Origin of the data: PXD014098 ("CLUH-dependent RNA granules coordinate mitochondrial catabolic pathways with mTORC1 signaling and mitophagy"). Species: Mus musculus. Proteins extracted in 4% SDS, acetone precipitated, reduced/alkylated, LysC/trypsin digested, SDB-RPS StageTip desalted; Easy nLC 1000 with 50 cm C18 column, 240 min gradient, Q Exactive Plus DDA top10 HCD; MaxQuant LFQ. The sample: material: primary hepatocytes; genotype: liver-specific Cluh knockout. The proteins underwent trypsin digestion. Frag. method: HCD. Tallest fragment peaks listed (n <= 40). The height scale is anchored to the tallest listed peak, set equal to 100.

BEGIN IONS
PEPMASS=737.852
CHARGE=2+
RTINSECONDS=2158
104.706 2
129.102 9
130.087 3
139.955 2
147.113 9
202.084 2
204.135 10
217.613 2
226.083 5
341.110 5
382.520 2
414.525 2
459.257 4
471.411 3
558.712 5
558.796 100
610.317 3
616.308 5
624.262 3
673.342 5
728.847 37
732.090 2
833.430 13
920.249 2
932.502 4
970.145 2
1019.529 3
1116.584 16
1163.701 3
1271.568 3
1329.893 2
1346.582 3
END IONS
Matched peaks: 558.796 y(11)++; 728.847 precursor-H2O++; 1116.584 y(11); 833.430 y(8); 204.135 y(2); 147.113 y(1); 129.102 y(1)-H2O; 616.308 y(12)++; 341.110 b(3)-H2O; 226.083 b(2)-H2O; 932.502 y(9); 459.257 y(5); 624.262 b(6)-H2O; 1019.529 y(10); 1271.568 b(12); 130.087 y(1)-NH3
Sequence: ENDPSVMRSPSAGK
P(correct): 0.99
Mods: none; Explained intensity: 84%; Protein: Acetyl-CoA carboxylase 1 (Acaca, Q5SWU9); Location: 747-760; Organism: Mus musculus; Measured neutral mass: 1473.689 Da; Order not shown by the fragments: E1-N2, M7-S9, P10-A12